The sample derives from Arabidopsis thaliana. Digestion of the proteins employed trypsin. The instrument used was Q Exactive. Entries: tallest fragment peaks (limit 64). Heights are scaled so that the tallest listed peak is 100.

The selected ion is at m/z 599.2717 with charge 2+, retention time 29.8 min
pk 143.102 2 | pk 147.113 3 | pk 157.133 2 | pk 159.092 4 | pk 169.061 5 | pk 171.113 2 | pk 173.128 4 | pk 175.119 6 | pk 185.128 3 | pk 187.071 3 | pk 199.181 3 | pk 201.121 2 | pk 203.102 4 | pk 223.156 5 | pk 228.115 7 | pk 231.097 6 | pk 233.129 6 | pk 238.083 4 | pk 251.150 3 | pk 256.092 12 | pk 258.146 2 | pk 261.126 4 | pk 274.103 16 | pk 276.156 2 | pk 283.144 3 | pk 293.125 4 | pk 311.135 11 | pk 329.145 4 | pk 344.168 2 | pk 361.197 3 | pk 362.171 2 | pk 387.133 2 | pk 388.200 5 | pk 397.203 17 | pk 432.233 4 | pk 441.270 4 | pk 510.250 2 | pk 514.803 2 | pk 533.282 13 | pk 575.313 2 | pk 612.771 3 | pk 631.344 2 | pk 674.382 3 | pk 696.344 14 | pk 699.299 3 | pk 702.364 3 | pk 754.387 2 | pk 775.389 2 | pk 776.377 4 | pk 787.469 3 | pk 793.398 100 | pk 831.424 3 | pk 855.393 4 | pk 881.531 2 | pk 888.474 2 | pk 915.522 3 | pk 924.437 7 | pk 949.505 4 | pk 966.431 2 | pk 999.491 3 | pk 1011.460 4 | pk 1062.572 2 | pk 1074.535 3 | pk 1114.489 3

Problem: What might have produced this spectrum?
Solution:
1. EGSMPYTAWR | 0.99

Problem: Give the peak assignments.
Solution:
159.092,immonium W
169.061,b2-H2O
175.119,y1
187.071,b2
256.092,b3-H2O
274.103,b3
344.168,y2-NH3
361.197,y2
362.171,internal PYT
387.133,b4-H2O
388.200,y6-H2O²⁺
397.203,y6²⁺
432.233,y3
533.282,y4
696.344,y5
775.389,y6-H2O
776.377,y6-NH3
793.398,y6
924.437,y7
1011.460,y8

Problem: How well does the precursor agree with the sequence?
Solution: Since the calculated m/z is 599.2715, the error works out to +0.3 ppm.

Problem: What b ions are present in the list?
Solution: b2 and b3.